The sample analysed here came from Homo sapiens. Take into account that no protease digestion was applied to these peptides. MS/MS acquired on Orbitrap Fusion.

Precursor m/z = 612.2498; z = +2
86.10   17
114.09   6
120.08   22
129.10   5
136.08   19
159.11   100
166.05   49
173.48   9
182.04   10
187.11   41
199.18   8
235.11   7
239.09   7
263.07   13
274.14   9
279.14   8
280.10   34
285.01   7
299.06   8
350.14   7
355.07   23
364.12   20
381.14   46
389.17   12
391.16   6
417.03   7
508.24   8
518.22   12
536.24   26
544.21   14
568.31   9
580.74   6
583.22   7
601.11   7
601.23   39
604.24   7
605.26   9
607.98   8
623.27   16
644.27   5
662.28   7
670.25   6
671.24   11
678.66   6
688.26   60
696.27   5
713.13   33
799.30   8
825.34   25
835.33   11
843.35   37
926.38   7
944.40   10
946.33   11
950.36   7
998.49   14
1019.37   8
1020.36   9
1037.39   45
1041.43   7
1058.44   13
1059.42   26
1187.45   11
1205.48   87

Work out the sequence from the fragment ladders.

With m/z 612.2498 and charge 2+, the precursor has a neutral mass of 1222.485 Da.

y ladder, starting at 19.018 for water plus a proton, read from the C-terminus:
y1 166.05: +147.03 = M(+15.99)
y2 280.10: +114.05 = N
y3 381.14: +101.04 = T
y4 544.21: +163.07 = Y
y5 601.23: +57.02 = G
y6 688.26: +87.03 = S
y7 835.33: +147.07 = F
y8 950.36: +115.03 = D
y9 1037.39: +87.03 = S
Delta mass, final y ion to intact peptide (MH+): 186.10 = perhaps S + V (order unknown)

The b ladder begins at 1.007 (a proton) and is read from the N-terminus:
b2 187.11: +186.10 = perhaps S + V (order unknown)
b3 274.14: +87.03 = S
b4 389.17: +115.03 = D
b5 536.24: +147.07 = F
b6 623.27: +87.03 = S
b8 843.35: +220.08 = perhaps G + Y (order unknown)
b9 944.40: +101.05 = T
b10 1058.44: +114.04 = N
Subtract the last b ion from the whole peptide (MH+, less water): 147.04 = M(+15.99)

So far the sequence reads <gap 186.10>SDFSGYTNM[+15.9949], with masses in place of the unread parts.

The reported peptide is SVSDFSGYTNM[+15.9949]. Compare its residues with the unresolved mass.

186.10 Da is SV, whose residues add up to 186.100.
Total: 1222.481 Da calculated, 1222.485 Da from the precursor.

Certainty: almost certain, 99%
Explained peaks:
- 166.05: y1
- 280.10: y2
- 381.14: y3
- 544.21: y4
- 601.23: y5
- 688.26: y6
- 835.33: y7
- 950.36: y8
- 1037.39: y9
- 187.11: b2
- 274.14: b3
- 389.17: b4
- 536.24: b5
- 623.27: b6
- 843.35: b8
- 944.40: b9
- 1058.44: b10
- 263.07: y2-NH3
- 364.12: y3-NH3
- 583.22: y5-H2O
- 670.25: y6-H2O
- 671.24: y6-NH3
- 1019.37: y9-H2O
- 1020.36: y9-NH3
- 518.22: b5-H2O
- 605.26: b6-H2O
- 662.28: b7-H2O
- 825.34: b8-H2O
- 926.38: b9-H2O
- 159.11: a2
- 508.24: a5
- 235.11: FS internal
- 350.14: SDF internal
- 120.08: imm. F
- 136.08: imm. Y